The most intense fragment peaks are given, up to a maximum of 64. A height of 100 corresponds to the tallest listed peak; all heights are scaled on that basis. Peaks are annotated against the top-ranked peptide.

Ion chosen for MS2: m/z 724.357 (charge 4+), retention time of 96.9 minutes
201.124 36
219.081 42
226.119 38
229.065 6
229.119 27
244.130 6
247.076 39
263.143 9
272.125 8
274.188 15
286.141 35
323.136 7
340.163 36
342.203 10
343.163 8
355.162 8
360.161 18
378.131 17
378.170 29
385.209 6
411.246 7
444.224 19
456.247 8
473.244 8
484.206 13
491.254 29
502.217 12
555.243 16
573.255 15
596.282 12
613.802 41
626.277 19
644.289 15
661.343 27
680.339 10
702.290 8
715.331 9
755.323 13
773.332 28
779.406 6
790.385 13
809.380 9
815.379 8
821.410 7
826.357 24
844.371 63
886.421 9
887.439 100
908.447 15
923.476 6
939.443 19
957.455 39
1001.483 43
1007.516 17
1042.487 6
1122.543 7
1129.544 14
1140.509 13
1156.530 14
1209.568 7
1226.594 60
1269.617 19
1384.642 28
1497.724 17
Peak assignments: 286.141 is b3 | 340.163 is internal PQN | 342.203 is internal IDI | 378.131 is internal N(deam)FD | 411.246 is y3 | 444.224 is y7^2 | 473.244 is internal FDIP | 613.802 is y10^2 | 661.343 is y5 | 790.385 is y6 | 887.439 is y7 | 908.447 is y15^2 | 1001.483 is y8 | 1129.544 is y9 | 1209.568 is y10-NH3 | 1226.594 is y10
Best candidate: GIDIN(deam)DLTHVVN(deam)FDIPQNPESYVHR (favoured)
Measured neutral mass: 2893.399 Da

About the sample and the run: Derived from Methanococcus maripaludis. The study asks which genes and proteins of the methanogenic archaeon Methanococcus maripaludis respond to selenium supply. Five replicate cultures grown with selenite (culture 0) were serially passaged eight times in selenium-free medium (cultures 1 to 8), and the proteome and transcriptome of selenium-adequate and selenium-depleted cells were compared. Selenium sources and putative transporter mutants were further tested with a reporter strain. Experimental condition: strain: JJ (DSM 2067); genome: CP026606; material: cells; medium: McSe medium. Protein cleavage by trypsin. MS instrument: Q Exactive | fragmentation: HCD.